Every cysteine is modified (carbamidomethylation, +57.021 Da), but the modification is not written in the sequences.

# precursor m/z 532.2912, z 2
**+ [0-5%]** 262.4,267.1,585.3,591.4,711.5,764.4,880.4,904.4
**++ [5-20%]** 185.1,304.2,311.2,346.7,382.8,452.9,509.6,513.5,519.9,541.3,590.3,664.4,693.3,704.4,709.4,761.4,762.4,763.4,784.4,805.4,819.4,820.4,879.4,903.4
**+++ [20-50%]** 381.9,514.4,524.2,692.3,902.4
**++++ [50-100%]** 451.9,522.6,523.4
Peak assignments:
185.1  y1
541.3  y4
784.4  y6
879.4  b7
880.4  b7+i
Call: LR[Label:13C(6)15N(4)]QDLQDR[Label:13C(6)15N(4)] (0.95)
Modifications: a heavy SILAC label on R2 and a heavy SILAC label on R8
Chemical formula: C30[13C]12H74N8[15N]8O15
Theoretical neutral mass: 1062.5685 Da
Backbone bonds with an ion: 3 of 7
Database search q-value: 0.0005
Protein: Nucleoprotein TPR (TPR, P12270)
Species: Homo sapiens
Neutral mass: 1062.568 Da
Stretches of unproven order: L1-R2, Q3-D4, L5-D7

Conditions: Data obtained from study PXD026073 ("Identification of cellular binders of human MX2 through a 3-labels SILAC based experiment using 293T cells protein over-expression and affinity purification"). In terms of species, the sample is from Homo sapiens. Enzyme: trypsin. Spectra were acquired on LTQ Orbitrap Velos. Expect fragment mass errors of up to 0.5 m/z.